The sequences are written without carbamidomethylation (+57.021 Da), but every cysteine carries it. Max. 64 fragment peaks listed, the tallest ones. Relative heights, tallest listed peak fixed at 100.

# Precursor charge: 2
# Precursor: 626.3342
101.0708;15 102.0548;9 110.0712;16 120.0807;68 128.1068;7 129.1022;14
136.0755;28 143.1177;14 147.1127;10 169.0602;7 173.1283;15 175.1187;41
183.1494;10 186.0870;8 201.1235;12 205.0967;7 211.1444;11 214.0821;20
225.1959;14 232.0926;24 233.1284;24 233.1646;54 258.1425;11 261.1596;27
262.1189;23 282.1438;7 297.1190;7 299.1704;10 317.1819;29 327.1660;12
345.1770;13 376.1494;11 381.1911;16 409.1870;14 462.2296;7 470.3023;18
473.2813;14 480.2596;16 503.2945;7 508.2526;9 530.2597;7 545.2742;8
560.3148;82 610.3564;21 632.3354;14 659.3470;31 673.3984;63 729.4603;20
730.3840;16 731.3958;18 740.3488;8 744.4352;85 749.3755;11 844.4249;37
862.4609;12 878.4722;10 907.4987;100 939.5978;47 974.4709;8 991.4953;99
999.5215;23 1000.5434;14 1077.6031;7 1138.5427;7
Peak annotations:
ion	m/z
y9	907.4987
y8	744.4352
y6	560.3148
y7	673.3984
y1	175.1187
a4	317.1819
imm. Y	136.0755
b3	232.0926
b3-H2O	214.0821
b4	345.1770
b4-H2O	327.1660
b8	749.3755
int SGL	258.1425
y5	503.2945
y11	1077.6031
Top candidate: SSGLYALGASIGR
P(correct): 90%
Monoisotopic mass: 1250.6619 Da
Error: -6.4 ppm
Intensity explained: 37%
Bonds covered: 8 of 12
Neutral mass: 1250.654 Da
Order not fixed by the main ion series: A9-G12

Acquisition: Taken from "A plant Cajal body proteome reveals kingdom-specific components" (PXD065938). The specimen is from Nicotiana benthamiana. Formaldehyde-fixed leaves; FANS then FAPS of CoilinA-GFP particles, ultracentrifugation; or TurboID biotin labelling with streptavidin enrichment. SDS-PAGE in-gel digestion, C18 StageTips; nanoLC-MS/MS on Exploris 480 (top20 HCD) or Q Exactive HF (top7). The sample: material: leaf nuclear fractions and isolated Cajal bodies; extract: fluorescence-activated sorted nuclei and particles, crosslink reversed; method: label-free, Orbitrap Exploris 480, top20 HCD; pooled peak list. Peptides were produced with trypsin as the protease. Fragment m/z values are singly charged equivalents where a charge could be assigned, and as recorded otherwise.